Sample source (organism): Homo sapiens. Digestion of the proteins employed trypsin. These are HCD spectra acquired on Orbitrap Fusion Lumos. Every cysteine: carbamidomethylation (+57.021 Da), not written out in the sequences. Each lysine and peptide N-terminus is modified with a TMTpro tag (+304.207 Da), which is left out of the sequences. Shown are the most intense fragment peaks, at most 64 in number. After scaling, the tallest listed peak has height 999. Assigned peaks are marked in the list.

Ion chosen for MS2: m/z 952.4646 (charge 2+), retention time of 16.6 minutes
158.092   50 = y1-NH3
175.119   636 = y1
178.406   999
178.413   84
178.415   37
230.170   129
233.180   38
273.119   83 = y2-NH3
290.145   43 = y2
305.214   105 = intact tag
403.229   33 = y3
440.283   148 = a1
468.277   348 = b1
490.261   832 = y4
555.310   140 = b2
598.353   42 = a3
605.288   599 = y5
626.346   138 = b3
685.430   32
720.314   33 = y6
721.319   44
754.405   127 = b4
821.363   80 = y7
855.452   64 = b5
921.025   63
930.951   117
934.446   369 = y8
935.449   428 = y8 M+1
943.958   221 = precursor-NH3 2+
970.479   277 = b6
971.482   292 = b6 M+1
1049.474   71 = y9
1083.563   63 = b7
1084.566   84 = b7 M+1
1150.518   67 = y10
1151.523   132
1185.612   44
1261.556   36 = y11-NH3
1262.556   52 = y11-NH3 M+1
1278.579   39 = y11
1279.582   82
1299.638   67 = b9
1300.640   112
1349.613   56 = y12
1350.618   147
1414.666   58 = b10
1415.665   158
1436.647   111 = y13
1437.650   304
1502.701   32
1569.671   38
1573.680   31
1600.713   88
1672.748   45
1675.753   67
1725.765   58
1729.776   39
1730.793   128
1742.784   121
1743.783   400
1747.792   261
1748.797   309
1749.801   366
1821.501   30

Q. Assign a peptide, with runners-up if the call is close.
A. YSAQTDITDDSLDR, 0.99

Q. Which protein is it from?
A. Microtubule-associated protein 1A (MAP1A, P78559), residues 1273 to 1286.

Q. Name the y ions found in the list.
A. y1, y2, y3, y4, y5, y6, y7, y8, y9, y10, y11, y12 and y13.